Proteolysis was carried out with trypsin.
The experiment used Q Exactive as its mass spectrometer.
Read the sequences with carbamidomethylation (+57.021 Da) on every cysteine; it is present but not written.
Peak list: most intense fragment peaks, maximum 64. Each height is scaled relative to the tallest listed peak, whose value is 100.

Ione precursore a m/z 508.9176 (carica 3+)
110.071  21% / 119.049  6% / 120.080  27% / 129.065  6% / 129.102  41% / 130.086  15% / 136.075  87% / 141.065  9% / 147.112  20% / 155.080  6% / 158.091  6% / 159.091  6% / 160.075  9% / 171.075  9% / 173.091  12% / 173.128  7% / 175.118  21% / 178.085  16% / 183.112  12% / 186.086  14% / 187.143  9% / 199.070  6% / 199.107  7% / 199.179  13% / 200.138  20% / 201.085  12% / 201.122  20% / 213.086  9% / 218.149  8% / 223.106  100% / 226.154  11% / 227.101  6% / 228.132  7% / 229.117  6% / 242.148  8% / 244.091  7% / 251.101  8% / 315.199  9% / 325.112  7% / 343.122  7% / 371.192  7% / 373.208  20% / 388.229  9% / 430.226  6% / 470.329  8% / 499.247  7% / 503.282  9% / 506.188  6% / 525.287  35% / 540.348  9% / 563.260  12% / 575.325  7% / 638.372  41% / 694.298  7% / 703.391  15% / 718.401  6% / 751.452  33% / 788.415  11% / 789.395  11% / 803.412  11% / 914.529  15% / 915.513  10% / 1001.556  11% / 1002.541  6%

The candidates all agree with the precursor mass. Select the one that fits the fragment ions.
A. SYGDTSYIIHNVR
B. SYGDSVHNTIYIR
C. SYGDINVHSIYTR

Candidate A, SYGDTSYIIHNVR. Totals of matched b and y ions: 8 for A, 2 for B and 2 for C.

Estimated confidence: 0.99
Fragment matches: y1 +R = 175.118, y3 +NV = 388.229, y4 +H = 525.287, y5 +I = 638.372, y6 +I = 751.452, y7 +Y = 914.529, y8 +S = 1001.556, b2 +SY = 251.101, y1-NH3 = 158.091, b5-H2O = 506.188, a2 = 223.106, immonium H = 110.071, immonium Y = 136.075